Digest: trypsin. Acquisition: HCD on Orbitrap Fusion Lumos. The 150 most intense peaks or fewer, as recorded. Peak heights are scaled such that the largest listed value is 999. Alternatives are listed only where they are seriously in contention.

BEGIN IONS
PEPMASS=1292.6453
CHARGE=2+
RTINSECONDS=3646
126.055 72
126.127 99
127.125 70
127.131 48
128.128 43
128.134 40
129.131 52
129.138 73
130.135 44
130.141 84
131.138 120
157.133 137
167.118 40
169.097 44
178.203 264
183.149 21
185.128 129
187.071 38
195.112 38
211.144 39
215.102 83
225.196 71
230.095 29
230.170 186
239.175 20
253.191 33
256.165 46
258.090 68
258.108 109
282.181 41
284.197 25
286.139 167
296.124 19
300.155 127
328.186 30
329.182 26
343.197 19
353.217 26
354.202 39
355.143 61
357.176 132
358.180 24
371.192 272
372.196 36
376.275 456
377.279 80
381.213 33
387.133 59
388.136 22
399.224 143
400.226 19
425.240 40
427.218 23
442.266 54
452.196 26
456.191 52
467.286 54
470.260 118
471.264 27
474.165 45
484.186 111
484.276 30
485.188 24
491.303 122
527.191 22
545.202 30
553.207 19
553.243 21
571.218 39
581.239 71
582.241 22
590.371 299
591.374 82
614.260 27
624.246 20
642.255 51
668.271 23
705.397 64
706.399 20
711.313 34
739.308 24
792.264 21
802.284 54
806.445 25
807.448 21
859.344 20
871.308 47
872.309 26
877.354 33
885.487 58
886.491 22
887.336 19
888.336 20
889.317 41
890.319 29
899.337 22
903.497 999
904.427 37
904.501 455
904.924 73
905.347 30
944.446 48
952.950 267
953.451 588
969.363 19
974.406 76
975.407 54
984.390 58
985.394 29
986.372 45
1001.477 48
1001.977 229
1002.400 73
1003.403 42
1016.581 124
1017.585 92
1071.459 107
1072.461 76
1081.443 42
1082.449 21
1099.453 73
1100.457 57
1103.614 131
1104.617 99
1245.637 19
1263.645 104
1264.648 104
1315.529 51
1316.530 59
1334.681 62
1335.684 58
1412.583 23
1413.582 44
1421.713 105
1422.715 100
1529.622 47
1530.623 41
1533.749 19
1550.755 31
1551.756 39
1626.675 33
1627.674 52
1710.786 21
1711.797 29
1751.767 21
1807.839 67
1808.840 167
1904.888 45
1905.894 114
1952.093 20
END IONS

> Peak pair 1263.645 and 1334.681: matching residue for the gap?
Observed 71.036, residue mass 71.037, matched to alanine (A).

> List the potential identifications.
AIVDALPPPC(+57.02)ESAC(+57.02)SLPTDVDK(+229.16)
Certainty: very high
Other possibilities: none

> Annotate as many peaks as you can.
- reporter, 126.13
- reporter, 127.13
- reporter, 127.13
- reporter, 128.13
- reporter, 128.13
- reporter, 129.13
- reporter, 129.14
- reporter, 130.14
- reporter, 130.14
- reporter, 131.14
- a2, 157.13
- b2-H2O, 167.12
- internal-LP-CO, 183.15
- b2, 185.13
- internal-DA, 187.07
- internal-PP, 195.11
- internal-LP, 211.14
- internal-VD, 215.10
- internal-PC(+57.02)-CO, 230.10
- cleaved tag, 230.17
- internal-PC(+57.02), 258.09
- internal-ALP, 282.18
- b3, 284.20
- internal-VDA, 286.14
- internal-DAL, 300.16
- internal-IVD, 328.19
- internal-PPC(+57.02), 355.14
- y1, 376.28
- y1+i, 377.28
- b4-H2O, 381.21
- internal-PC(+57.02)E, 387.13
- internal-PC(+57.02)E+i, 388.14
- b4, 399.22
- b4+i, 400.23
- internal-LPTD, 427.22
- a5, 442.27
- internal-PPPC(+57.02), 452.20
- b5, 470.26
- b5+i, 471.26
- internal-PC(+57.02)ES, 474.17
- internal-PPC(+57.02)E, 484.19
- internal-PPC(+57.02)E+i, 485.19
- y2, 491.30
- internal-PC(+57.02)ESA, 545.20
- internal-PPC(+57.02)ES, 571.22
- internal-PPPC(+57.02)E, 581.24
- internal-PPPC(+57.02)E+i, 582.24
- y3, 590.37
- y3+i, 591.37
- internal-PPC(+57.02)ESA, 642.26
- internal-PPPC(+57.02)ES, 668.27
- y4, 705.40
- y4+i, 706.40
- y5, 806.45
- y5+i, 807.45
- y6-H2O, 885.49
- y6-H2O+i, 886.49
- y6, 903.50
- y14^2, 904.43
- y6+i, 904.50
- y14^2+i, 904.92
- y15^2, 952.95
- y15^2+i, 953.45
- y16^2, 1001.48
- y7, 1016.58
- y7+i, 1017.59
- y8, 1103.61
- y8+i, 1104.62
- y9-H2O, 1245.64
- y9, 1263.65
- y9+i, 1264.65
- y10, 1334.68
- y10+i, 1335.68
- y11, 1421.71
- y11+i, 1422.72
- y12, 1550.76
- y12+i, 1551.76
- y13, 1710.79
- y13+i, 1711.80
- y14, 1807.84
- y15, 1904.89

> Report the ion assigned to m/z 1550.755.
Identity of m/z 1550.755: y12 - the last 12 residues (ESACSLPTDVDK), charge 1+.

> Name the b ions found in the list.
b2, b3, b4 and b5.